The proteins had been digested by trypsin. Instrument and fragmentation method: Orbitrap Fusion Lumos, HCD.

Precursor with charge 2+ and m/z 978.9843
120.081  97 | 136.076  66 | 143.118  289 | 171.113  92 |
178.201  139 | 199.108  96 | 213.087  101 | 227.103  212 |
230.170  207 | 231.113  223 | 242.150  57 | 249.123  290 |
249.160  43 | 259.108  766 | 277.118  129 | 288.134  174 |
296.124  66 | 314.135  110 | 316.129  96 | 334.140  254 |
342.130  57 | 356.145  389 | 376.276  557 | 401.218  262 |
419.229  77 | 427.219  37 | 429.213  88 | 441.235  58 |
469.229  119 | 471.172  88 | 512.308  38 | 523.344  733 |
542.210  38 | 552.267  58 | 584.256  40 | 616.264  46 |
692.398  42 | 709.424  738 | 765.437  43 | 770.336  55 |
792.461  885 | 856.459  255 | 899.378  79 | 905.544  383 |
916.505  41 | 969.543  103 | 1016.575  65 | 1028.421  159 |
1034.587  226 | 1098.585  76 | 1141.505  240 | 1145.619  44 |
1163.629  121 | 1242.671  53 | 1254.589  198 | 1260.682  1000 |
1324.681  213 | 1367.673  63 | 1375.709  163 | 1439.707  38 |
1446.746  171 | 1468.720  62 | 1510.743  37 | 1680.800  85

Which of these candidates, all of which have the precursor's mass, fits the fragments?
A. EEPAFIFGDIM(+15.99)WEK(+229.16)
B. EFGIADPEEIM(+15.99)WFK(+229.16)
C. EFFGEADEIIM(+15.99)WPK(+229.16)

Final answer: B, EFGIADPEEIM(+15.99)WFK(+229.16).

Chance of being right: 99%
Fragment matches:
Imm-F	120.081
tag ion	230.170
internal-GIA	242.150
a2	249.123
b2-H2O	259.108
b2	277.118
b3-H2O	316.129
b3	334.140
internal-DPE	342.130
internal-PEE	356.145
y1	376.276
b4-H2O	429.213
internal-PEEI	469.229
internal-DPEE	471.172
y2	523.344
internal-PEEIM(+15.99)	616.264
y3-NH3	692.398
y3	709.424
y4-CH4SO	792.461
y4	856.459
y5-CH4SO	905.544
y5	969.543
y6-CH4SO	1034.587
y6	1098.585
y7-CH4SO	1163.629
y8-CH4SO	1260.682
y8	1324.681
y9-CH4SO	1375.709
y9	1439.707
y10-CH4SO	1446.746
y10	1510.743